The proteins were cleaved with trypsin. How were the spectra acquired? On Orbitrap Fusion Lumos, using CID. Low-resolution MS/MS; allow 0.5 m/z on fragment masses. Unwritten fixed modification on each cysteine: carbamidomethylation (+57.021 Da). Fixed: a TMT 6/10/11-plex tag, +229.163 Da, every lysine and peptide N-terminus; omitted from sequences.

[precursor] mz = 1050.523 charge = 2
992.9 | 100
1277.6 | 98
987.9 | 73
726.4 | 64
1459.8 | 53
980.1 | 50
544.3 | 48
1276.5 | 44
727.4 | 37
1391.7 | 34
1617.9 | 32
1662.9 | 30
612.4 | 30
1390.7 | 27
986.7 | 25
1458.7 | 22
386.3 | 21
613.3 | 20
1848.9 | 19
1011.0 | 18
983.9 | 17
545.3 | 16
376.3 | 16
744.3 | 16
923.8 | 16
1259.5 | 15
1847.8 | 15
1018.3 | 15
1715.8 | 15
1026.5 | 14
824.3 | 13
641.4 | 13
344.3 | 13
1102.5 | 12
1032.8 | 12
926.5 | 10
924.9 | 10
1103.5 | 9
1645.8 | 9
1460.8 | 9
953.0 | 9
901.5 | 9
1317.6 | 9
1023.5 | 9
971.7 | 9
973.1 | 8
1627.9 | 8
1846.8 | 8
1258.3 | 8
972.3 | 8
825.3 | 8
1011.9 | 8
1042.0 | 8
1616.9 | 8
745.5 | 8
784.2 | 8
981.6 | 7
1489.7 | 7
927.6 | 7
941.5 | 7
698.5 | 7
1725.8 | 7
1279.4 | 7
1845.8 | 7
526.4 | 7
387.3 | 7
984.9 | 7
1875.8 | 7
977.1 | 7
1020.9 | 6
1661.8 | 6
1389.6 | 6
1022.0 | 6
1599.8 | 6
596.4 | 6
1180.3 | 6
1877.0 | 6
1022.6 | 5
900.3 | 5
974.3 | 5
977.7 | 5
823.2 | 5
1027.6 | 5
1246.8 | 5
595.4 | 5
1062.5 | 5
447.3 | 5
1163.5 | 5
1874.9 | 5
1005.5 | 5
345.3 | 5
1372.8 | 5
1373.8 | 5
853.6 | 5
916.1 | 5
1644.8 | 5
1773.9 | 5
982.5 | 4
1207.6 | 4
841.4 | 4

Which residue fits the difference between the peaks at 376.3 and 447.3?
Spacing 71.0 -> alanine (A), residue mass 71.0.

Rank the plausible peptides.
RPEPSSDYDLS(ph)PAK [99%]

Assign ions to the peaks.
y1 at 376.3 | b1 at 386.3 | b1 isotope at 387.3 | y2 at 447.3 | y3-H2O at 526.4 | y3 at 544.3 | y3 isotope at 545.3 | b3-NH3 at 595.4 | b3 at 612.4 | y5-H3PO4 at 726.4 | y5-H3PO4 isotope at 727.4 | y6-H3PO4 at 841.4 | b7-NH3 at 981.6 | b7-NH3 isotope at 982.5 | y7 at 1102.5 | y7 isotope at 1103.5 | b9-NH3 at 1259.5 | b9 at 1276.5 | b10-NH3 at 1372.8 | b10-NH3 isotope at 1373.8 | b10 at 1389.6 | y11-H3PO4 at 1390.7 | y10 at 1391.7 | b11-H3PO4 at 1458.7 | y12-H2O at 1599.8 | y13-H3PO4 at 1616.9 | y12 at 1617.9

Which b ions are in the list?
b1, b3, b9 and b10.

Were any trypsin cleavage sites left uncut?
There are none.